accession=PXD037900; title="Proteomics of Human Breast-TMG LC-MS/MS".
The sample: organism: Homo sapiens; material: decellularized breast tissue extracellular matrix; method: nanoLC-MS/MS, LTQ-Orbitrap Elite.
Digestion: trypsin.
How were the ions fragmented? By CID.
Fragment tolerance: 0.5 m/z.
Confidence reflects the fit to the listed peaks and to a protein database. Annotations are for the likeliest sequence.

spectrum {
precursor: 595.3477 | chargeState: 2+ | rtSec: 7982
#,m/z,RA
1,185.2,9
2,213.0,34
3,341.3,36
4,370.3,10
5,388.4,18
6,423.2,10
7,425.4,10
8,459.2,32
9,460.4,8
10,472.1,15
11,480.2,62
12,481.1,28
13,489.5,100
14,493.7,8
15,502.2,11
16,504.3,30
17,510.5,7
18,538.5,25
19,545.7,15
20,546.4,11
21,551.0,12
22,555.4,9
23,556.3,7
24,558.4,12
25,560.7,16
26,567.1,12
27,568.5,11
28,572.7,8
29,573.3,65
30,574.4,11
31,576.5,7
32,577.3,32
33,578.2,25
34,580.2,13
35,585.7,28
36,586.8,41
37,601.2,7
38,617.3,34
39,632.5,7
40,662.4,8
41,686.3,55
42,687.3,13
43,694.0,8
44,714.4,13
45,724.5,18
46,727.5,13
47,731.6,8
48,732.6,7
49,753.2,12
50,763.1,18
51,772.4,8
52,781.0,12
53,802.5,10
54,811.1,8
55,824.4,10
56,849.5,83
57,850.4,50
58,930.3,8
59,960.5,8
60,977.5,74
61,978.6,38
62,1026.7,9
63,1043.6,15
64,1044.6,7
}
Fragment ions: 388.4 y3, 459.2 y4, 573.3 y5, 686.3 y6, 849.5 y7, 425.4 y7^2, 977.5 y8, 489.5 y8^2, 213.0 b2, 341.3 b3, 504.3 b4, 617.3 b5, 802.5 b7, 930.3 b8, 1043.6 b9, 370.3 y3-H2O, 960.5 y8-NH3, 714.4 b6-NH3, 185.2 a2, 586.8 p-H2O^2, 460.4 y4 M+1, 574.4 y5 M+1, 687.3 y6 M+1, 850.4 y7 M+1, 978.6 y8 M+1, 1044.6 b9 M+1
Top candidate: VIQYLNAQLK (0.99)
Formula: C55H92N14O15
Precursor error: -4.9 ppm
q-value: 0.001
Observed mass: 1188.681 Da
Order taken from the database: V1-I2